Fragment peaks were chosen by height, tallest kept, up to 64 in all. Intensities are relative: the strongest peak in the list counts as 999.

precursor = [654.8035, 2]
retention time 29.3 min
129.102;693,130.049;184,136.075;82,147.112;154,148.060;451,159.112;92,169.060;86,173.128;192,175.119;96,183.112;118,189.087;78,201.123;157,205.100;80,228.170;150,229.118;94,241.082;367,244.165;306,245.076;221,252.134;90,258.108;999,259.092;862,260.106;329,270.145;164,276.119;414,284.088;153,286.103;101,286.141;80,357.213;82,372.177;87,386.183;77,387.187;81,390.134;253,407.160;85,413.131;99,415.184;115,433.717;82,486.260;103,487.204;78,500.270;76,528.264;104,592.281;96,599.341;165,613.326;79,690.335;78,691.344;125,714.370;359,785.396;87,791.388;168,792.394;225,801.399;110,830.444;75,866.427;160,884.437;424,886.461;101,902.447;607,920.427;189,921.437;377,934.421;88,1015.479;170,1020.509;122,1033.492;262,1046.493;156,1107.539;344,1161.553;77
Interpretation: VKEELDATM(ox)QE
Certainty: 0.99
Modified residues: oxidation on M9 | Matched intensity: 38% | Bonds covered: 9 of 10 | Measured neutral mass: 1307.592 Da | Peptide ends: one end was not made by the enzyme | Order taken from the database: V1-K2
Annotation: 258.11 [y2-H2O+]; 259.09 [y2-NH3+]; 148.06 [y1+]; 276.12 [y2+]; 714.37 [b6+]; 1033.49 [b9+]; 130.05 [y1-H2O+]; 1015.48 [b9-H2O+]; 599.34 [b5+]; 228.17 [b2+]; 486.26 [b4+]; 886.46 [b8+]; 785.40 [b7+]; 372.18 [internal EEL]; 357.21 [b3+]; 387.19 [internal KEE]; 487.20 [internal EELD]; 1161.55 [b10+]; 500.27 [internal KEEL]

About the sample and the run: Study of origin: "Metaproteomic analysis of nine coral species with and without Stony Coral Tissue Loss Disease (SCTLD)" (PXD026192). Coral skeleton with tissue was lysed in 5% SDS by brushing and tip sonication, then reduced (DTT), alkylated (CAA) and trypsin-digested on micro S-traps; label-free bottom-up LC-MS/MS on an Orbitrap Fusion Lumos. The digest was prepared with trypsin. The experiment used Orbitrap Fusion Lumos as its mass spectrometer.